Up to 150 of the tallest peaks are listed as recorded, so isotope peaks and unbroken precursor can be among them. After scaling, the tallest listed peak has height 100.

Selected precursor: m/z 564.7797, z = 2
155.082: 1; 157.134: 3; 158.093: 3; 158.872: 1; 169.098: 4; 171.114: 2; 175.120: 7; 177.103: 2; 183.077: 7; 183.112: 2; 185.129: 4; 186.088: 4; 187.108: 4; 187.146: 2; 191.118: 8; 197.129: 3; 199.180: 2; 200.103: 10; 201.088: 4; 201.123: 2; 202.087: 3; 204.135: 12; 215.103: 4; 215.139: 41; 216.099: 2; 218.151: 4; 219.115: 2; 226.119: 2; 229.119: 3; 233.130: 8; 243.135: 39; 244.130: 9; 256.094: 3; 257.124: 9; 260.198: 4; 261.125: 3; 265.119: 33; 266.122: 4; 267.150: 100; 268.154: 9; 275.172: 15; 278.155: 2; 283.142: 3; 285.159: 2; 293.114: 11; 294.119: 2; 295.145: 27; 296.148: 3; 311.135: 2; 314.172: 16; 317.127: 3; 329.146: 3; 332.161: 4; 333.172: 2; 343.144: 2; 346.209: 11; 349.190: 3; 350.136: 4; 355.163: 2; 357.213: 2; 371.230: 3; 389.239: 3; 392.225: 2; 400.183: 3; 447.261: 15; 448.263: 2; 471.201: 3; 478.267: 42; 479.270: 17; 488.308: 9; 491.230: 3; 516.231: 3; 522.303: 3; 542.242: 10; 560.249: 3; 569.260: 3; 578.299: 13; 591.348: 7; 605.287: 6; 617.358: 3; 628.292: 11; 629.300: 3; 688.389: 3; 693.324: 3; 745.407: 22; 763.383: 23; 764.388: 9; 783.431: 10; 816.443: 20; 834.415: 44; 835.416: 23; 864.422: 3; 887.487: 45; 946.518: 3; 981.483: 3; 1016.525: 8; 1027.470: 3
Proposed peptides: {"FFAGQMTAAGK": "confident, 99%"}
Precursor error: +1.3 ppm | Intensity explained: 39% | Backbone bonds with an ion: 8 of 10 | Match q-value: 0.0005 | Observed mass: 1127.545 Da
Peak identities: 187.108 -> y2-17 | 200.103 -> internal-AAG | 204.135 -> y2 | 226.119 -> internal-TAA-18 | 244.130 -> internal-TAA | 257.124 -> internal-AGQ | 267.150 -> a2 | 268.154 -> a2 iso1 | 275.172 -> y3 | 295.145 -> b2 | 296.148 -> b2 iso1 | 317.127 -> internal-GQM | 346.209 -> y4 | 447.261 -> y5 | 448.263 -> y5 iso1 | 578.299 -> y6 | 763.383 -> y8 | 764.388 -> y8 iso1 | 834.415 -> y9 | 835.416 -> y9 iso1 | 981.483 -> y10

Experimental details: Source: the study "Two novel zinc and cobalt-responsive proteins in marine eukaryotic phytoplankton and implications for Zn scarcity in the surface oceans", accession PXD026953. Recorded for this sample: organism: Thalassiosira pseudonana; strain: CCMP1335; material: whole cells; treatment: cobalt added (no zinc); time: log phase; medium: EDTA-buffered trace metal seawater medium. The enzyme used for digestion was trypsin. Acquisition instrument: Q Exactive.